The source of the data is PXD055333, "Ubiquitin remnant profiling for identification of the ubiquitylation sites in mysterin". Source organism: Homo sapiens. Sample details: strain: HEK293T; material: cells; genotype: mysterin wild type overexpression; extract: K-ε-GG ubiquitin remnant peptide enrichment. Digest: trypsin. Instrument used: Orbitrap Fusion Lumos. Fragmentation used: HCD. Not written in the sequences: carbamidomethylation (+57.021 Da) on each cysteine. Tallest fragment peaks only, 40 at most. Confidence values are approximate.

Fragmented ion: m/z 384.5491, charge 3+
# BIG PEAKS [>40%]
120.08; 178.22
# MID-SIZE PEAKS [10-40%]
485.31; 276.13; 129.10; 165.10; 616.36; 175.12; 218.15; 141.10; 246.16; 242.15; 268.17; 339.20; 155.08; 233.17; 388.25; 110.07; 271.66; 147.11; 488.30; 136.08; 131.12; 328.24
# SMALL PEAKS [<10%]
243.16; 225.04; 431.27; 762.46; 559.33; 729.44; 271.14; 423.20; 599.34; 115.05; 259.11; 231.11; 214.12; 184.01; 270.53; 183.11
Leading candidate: FQFLQK[+114.0429]AR (0.99)
Modifications: a diglycine remnant of ubiquitin on K6 | Precursor error: +0.6 ppm | Share of listed intensity explained: 36% | Bond coverage: 6 of 7 | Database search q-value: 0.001 | Precursor neutral mass: 1150.625 Da
Fragment assignments: 175.12 = y1 | 246.16 = y2 | 488.30 = y3 | 616.36 = y4 | 729.44 = y5 | 276.13 = b2 | 423.20 = b3 | 599.34 = y4-NH3 | 259.11 = b2-NH3 | 120.08 = immonium F